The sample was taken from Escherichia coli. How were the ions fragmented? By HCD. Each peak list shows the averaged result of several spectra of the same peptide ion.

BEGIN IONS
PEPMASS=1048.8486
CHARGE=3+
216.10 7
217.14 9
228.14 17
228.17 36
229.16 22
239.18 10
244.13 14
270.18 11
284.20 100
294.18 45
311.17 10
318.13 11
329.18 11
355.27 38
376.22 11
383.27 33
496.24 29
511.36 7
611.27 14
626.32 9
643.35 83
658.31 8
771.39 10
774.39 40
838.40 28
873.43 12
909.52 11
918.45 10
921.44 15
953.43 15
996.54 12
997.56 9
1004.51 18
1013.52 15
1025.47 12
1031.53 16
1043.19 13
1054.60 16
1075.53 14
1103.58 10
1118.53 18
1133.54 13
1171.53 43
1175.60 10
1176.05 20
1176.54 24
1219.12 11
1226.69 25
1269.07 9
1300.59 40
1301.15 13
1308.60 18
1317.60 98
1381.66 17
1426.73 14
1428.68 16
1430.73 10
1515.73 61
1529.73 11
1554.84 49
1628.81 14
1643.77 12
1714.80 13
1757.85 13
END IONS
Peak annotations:
284.20	b3
1317.60	y22 2+
294.18	y2
1171.53	y10
1300.59	y11
355.27	a4
228.17	int. VK
383.27	b4
496.24	y4
838.40	y7
1176.54	y20 2+ M+1
1176.05	y20 2+
1308.60	y22-H2O 2+
1118.53	y19 2+
1381.66	y23 2+
228.14	int. NL
1428.68	y12
953.43	y8
611.27	y5
1714.80	y15
1043.19	parent-NH3 3+
1643.77	y14
909.52	b8
270.18	int. GIV
1529.73	y13
1269.07	y21 2+
511.36	b5
216.10	int. NT
Likeliest peptide: LGIVKPWN(deam)STWFANTKEFADNLDSDFK
Confidence: confident
Not ruled out: none
Molecular formula: C146H210N34O44 | Calculated mass: 3143.5240 Da | Explained intensity: 54% | From protein: Small ribosomal subunit protein uS3 (rpsC, P0A7V3) | Protein positions: 12-38 | Protein's organism: Escherichia coli | Residues whose order the peaks leave open: L1-I3, S9-F12, F18-A19, N21-L22, S24-D25, F26-K27